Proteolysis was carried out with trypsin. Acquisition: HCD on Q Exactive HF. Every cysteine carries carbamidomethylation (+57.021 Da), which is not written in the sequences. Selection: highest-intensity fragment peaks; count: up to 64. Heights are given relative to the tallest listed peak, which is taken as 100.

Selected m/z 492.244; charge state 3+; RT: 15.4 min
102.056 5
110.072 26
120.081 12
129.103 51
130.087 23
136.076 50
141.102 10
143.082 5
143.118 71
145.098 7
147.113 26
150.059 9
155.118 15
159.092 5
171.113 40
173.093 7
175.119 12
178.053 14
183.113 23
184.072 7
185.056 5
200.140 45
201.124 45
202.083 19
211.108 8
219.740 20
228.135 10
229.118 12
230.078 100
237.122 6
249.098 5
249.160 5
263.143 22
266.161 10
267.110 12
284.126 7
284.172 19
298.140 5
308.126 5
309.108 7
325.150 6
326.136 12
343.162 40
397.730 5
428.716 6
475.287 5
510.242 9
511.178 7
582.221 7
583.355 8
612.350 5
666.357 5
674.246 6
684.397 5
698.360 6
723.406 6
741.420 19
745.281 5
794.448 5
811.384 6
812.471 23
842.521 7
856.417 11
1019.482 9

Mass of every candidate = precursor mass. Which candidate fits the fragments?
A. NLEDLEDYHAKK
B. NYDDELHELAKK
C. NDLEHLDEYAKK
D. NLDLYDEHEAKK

Option D, NLDLYDEHEAKK. Matched b and y fragment ions: 2 for A, 1 for B, 3 for C and 9 for D.

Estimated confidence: secure
Ions assigned:
mz,ion
102.056,immonium E
110.072,immonium H
129.103,y1-H2O
130.087,y1-NH3
136.076,immonium Y
147.113,y1
200.140,a2
211.108,b2-NH3
228.135,b2
325.150,b3-H2O
326.136,b3-NH3
343.162,b3
428.716,y7^2
475.287,y4
510.242,y8^2
511.178,int DEHE
612.350,y5
856.417,y7
1019.482,y8